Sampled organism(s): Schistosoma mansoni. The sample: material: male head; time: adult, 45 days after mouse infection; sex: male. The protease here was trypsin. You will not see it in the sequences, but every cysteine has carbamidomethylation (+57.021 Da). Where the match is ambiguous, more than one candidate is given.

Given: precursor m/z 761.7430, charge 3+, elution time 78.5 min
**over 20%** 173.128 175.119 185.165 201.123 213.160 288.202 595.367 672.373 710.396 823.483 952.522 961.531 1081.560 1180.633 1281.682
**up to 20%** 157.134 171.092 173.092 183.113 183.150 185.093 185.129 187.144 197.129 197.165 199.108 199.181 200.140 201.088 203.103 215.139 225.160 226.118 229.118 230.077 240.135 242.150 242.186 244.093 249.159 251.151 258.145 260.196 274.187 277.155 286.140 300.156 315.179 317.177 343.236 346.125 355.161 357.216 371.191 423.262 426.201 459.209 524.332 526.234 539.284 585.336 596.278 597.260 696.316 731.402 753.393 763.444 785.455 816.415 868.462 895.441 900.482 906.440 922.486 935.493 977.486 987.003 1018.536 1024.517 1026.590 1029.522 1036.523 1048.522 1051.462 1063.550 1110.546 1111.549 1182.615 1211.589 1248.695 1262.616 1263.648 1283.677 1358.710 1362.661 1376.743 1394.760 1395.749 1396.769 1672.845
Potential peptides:
1. VIVEGICHQGTKPQEAIYIK | probable, 90%
Mods: only the fixed ones | Calculated mass: 2282.2093 Da | Protein: Coronin (A0A3Q0KCF9) | Location: 204-223 | Organism: Schistosoma mansoni | Precursor neutral mass: 2282.207 Da | Residues whose order the peaks leave open: V1-I2, V3-I6, C7-Q9, G10-K12, P13-I17, I19-K20
Marked peaks:
185.17 a2
213.16 b2
260.20 y2
423.26 y3
753.39 b7-H2O
961.53 y8
977.49 y17-H2O²⁺
1036.52 b9
1672.85 y14
Probably co-isolated: KLTVEEIDAHLVR (2+), giving y1 175.12, b2 242.19, y2 274.19, b3 343.24, y4 524.33, y5 595.37, y6 710.40, y8 952.52, y9 1081.56, y10 1180.63, y11 1281.68, y12 1394.76